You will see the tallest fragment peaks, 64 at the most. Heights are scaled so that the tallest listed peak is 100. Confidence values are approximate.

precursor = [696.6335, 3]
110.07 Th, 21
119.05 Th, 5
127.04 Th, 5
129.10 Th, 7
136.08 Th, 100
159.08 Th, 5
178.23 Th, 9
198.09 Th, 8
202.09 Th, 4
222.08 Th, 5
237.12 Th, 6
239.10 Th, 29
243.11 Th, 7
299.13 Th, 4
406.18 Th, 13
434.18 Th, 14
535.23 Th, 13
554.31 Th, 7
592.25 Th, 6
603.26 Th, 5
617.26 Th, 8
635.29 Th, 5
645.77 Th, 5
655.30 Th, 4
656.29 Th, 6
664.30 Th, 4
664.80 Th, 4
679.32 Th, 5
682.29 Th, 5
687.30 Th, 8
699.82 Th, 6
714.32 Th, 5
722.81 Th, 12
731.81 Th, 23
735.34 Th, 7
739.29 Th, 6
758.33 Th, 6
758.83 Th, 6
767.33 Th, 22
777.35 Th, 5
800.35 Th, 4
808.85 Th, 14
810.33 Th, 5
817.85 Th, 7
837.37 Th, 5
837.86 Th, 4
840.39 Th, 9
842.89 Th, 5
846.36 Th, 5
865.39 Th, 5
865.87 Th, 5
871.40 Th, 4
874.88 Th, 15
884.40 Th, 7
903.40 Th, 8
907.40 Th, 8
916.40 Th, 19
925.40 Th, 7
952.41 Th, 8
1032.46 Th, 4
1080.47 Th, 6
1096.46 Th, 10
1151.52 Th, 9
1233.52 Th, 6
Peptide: (-17.03)-QQGHTGM(+15.99)AGTGAHGTAATGGTYG
Probability correct: 0.99
Mass error: +1.1 ppm
Share of listed intensity explained: 67%
Bonds covered: 14 of 22
Measured neutral mass: 2086.879 Da
Stretches of unproven order: Q1-H4, G9-A12, T15-A16, Y22-G23
Peak labels:
ion	m/z
H immonium	110.07
Y immonium	136.08
internal TG	159.08
y(2)	239.10
a(4)	406.18
b(4)	434.18
b(5)	535.23
b(6)	592.25
b(13)++	617.26
b(14)++	645.77
y(8)-H2O	679.32
b(15)-H2O++	687.30
b(16)-H2O++	722.81
b(16)++	731.81
b(7)	739.29
b(17)-H2O++	758.33
b(17)-H2O++ isotope	758.83
b(17)++	767.33
b(18)-H2O++	808.85
b(8)	810.33
b(18)++	817.85
b(19)-NH3++	837.86
b(19)++	846.36
b(20)-H2O++	865.87
b(20)++	874.88
b(21)-H2O++	916.40
b(21)++	925.40
b(12)-CH4SO	1032.46
b(12)	1096.46
b(13)	1233.52

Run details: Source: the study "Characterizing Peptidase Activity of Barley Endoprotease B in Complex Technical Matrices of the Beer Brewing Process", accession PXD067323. The study's record names Hordeum vulgare subsp. vulgare and Komagataella phaffii. Digestion protocol: none (no protease). Instrument used: Orbitrap Fusion Lumos. Fragmentation used: HCD.